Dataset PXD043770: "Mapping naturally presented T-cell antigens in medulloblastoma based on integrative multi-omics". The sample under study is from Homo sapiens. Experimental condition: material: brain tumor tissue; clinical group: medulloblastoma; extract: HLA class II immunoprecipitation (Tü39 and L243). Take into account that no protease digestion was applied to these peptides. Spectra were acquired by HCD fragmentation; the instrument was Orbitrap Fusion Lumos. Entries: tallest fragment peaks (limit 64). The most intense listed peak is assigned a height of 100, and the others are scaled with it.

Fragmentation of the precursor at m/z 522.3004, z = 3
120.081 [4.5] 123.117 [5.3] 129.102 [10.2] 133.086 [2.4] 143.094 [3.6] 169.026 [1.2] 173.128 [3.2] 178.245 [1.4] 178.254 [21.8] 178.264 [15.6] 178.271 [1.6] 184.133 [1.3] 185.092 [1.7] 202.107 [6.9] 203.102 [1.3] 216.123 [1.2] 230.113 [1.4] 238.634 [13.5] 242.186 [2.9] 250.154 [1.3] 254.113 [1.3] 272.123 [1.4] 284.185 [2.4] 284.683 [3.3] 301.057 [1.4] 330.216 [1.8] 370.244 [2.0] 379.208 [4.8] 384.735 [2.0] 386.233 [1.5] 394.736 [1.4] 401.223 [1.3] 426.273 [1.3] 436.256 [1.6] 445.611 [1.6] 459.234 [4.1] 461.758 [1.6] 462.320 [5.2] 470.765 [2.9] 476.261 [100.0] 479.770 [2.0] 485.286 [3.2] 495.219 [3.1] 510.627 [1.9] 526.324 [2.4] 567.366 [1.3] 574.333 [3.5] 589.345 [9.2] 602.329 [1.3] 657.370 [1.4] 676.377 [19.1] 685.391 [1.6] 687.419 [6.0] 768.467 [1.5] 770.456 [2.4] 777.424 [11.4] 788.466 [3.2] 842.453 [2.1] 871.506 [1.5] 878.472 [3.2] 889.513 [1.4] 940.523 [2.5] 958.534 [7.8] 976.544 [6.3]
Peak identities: {"imm. F": 120.081, "TT-H2O internal": 185.092, "TT internal": 203.102, "y4 2+": 238.634, "b2": 242.186, "b4-H2O 2+": 250.154, "b3": 370.244, "y3": 379.208, "b7 2+": 394.736, "b8-H2O 2+": 436.256, "y4-NH3": 459.234, "y4": 476.261, "b9-H2O 2+": 479.770, "b5": 574.333, "y5": 589.345, "y6": 676.377, "b6": 687.419, "b7-H2O": 770.456, "y7": 777.424, "b7": 788.466, "b8-H2O": 871.506, "y8": 878.472, "b8": 889.513, "b9-H2O": 958.534, "b9": 976.544}
Best match: LKQFGLTTSIPFRG - 99%
Modifications: none
Molecular formula: C73H117N19O19
Protein: Laminin subunit alpha-2 (LAMA2, P24043)
Position in protein: 3073-3086
Species: Homo sapiens